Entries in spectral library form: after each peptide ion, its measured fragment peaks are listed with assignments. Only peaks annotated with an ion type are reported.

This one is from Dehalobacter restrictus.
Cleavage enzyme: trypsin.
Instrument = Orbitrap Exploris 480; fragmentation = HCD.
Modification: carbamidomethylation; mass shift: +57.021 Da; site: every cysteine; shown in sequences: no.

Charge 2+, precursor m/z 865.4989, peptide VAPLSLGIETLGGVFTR
120.08 92 imm F
143.12 34 a2+
175.12 54 y1+
228.13 32 int. LGG
258.15 17 int. SLG
268.17 30 b3+
280.17 27 int. PLS-H2O
298.18 37 int. PLS
636.34 33 y6+
749.43 18 y7+
850.48 25 y8+
979.52 71 y9+
1149.63 100 y11+
1262.71 34 y12+
1349.75 56 y13+
1462.83 19 y14+
ID confidence: confident